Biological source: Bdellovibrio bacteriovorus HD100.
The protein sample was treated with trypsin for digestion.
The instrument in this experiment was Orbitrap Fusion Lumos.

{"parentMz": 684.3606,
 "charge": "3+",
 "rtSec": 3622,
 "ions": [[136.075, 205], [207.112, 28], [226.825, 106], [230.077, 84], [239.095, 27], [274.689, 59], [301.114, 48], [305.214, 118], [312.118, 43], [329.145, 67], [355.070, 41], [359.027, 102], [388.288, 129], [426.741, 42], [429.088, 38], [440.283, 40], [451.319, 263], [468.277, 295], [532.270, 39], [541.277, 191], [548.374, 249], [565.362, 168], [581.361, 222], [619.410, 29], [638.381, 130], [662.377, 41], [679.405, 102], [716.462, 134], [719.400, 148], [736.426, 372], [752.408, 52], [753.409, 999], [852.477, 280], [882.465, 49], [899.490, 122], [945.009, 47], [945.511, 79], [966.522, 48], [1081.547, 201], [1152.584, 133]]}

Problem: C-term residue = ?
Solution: Lysine [K].

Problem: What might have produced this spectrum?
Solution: [+304.2071]-YLGDVNDAYGNNK[+304.2071] 0.99

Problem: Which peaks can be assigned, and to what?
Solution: {"753.409": "b4", "736.426": "y4", "468.277": "b1", "852.477": "b5", "451.319": "y1", "581.361": "b2", "136.075": "imm. Y", "1081.547": "b7", "565.362": "y2", "719.400": "y4-NH3", "1152.584": "b8", "638.381": "b3", "899.490": "y5", "305.214": "cleaved tag", "679.405": "y3", "230.077": "internal ND", "329.145": "internal DVN", "882.465": "y5-NH3", "966.522": "b6", "301.114": "internal NDA", "662.377": "y3-NH3", "440.283": "a1"}

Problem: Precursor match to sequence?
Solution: The expected m/z is 684.3612, making the error -0.8 ppm.